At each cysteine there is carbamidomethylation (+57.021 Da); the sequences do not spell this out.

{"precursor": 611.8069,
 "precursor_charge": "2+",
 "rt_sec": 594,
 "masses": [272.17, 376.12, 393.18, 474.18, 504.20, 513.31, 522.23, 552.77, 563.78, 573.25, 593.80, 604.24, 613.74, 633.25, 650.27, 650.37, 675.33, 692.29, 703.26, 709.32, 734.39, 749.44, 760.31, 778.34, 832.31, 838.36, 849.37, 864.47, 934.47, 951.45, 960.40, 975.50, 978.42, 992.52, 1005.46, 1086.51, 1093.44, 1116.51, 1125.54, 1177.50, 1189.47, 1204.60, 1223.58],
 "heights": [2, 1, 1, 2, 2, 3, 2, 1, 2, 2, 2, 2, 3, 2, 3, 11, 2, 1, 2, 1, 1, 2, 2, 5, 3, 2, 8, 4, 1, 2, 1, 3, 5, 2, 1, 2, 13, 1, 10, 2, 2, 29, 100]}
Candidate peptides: {"ETQDVHQLPR": 0.90}
Molecular formula: C51H83N17O18
Monoisotopic mass: 1221.6102 Da
Intensity explained: 15%
Bond coverage: 7 of 9
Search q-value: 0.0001
Source protein: Mitochondrial import inner membrane translocase subunit TIM54 (PDIGIT_LOCUS1197, A0A9W4XDX6)
Position in protein: 84-93
Species: Periconia digitata
Order not shown by the fragments: E1-T2, P9-R10
Matched peaks:
y2 272.17
b4 474.18
y4 513.31
b5 573.25
y5 650.37
b6-H2O 692.29
y6 749.44
b7 838.36
y7 864.47
b8 951.45
y8-NH3 975.50
y8 992.52
Probably mixed in: MDEAQQEMDK [z=2] - y3 393.18, y5 650.27, y6 778.34, b7 832.31, y7 849.37, y8 978.42, y9 1093.44

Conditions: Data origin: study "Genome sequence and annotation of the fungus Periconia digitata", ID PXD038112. The origin of the sample is Periconia digitata. Recorded for this sample: strain: Y3 (CNCM I-4278); material: mycelium. Protease used: trypsin. Spectra from timsTOF Pro.